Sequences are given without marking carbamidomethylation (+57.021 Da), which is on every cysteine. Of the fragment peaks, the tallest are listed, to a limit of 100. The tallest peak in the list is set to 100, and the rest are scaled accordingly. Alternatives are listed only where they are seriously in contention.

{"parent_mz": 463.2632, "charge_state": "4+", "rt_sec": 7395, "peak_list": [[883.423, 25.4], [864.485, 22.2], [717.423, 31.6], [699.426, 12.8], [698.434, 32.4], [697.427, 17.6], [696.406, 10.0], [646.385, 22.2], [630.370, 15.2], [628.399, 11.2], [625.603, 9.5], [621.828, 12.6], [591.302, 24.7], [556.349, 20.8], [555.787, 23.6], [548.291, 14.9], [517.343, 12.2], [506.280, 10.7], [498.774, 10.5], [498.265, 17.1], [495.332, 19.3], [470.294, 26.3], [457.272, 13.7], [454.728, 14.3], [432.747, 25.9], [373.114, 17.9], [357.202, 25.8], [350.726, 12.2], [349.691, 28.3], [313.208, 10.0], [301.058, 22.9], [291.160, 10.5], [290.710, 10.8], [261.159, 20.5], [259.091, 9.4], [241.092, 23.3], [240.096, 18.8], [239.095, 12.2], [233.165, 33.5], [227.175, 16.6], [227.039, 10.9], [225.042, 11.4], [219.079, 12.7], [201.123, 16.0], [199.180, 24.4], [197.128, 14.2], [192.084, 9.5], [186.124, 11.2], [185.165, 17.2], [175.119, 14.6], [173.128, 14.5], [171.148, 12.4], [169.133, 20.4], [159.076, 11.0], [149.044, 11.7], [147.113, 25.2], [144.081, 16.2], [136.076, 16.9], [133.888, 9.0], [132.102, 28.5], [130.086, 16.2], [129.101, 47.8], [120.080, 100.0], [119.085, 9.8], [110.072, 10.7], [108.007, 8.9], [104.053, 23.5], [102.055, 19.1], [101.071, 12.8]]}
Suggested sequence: VKQLSIADMFAETIKR
Certainty: very likely, 90%
Modifications: none | Formula: C82H140N22O24S | Theoretical neutral mass: 1849.0132 Da | Mass error: +5.7 ppm | Bonds covered: 9 of 15 | Order not fixed by the main ion series: V1-S5, T13-K15
Ions assigned: imm. Q 101.071 | imm. E 102.055 | imm. M 104.053 | imm. F 120.080 | y1 175.119 | y7++ 432.747 | internal-KQLS 457.272 | y8++ 498.265 | y4 517.343 | y9++ 555.787 | b5 556.349 | y10++ 591.302 | y5 646.385 | y6-H2O 699.426 | y6 717.423 | y7 864.485

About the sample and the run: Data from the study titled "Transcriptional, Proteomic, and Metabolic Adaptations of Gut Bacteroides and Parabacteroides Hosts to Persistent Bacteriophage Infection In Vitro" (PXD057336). The peptides come from proteins digested with trypsin. MS2 spectra: HCD, acquired on Orbitrap Exploris 480.